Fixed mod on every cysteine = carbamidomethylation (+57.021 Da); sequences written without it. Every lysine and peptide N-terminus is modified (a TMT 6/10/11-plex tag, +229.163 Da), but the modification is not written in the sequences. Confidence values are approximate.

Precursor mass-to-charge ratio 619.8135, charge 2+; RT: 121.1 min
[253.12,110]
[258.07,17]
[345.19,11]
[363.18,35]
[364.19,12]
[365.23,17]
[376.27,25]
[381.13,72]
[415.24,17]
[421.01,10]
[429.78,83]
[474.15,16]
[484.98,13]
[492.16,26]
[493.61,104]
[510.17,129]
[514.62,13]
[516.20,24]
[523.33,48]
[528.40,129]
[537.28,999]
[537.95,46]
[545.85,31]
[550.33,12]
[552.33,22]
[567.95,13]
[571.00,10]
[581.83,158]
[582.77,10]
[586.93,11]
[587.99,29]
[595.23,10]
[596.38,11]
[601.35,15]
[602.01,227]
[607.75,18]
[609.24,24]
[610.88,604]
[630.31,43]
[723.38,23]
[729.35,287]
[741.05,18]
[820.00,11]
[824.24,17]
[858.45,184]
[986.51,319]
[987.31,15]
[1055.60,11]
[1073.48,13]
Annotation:
253.12: y2 +SF
381.13: y3 +Q
510.17: y4 +E
609.24: y5 +V
723.38: y6 +N
516.20: b3 +NAT
630.31: b4 +N
729.35: b5 +V
858.45: b6 +E
986.51: b7 +Q
1073.48: b8 +S
363.18: y3-18
492.16: y4-18
610.88: parent-18^2
987.31: b7+i
Candidate peptides:
  NATNVEQSF (99%)
Modified residues: only the fixed ones
Formula: C50[13C]4H84N13[15N]O19
Explained intensity: 47%
Neutral mass: 1237.612 Da
Peptide ends: one end was not made by the enzyme
Stretches of unproven order: N1-T3

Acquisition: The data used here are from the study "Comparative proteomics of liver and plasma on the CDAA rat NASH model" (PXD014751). The sample is from Rattus norvegicus. Experimental condition: strain: Han Wistar (RjHan:WI); time: 12 weeks on diet; diet: CDAA and CSAA animals mixed in one TMT plex. Protein cleavage by trypsin. For these measurements the instrument was Orbitrap Fusion Lumos and fragmentation was done by CID. MS2 resolution: low (0.5 m/z tolerance).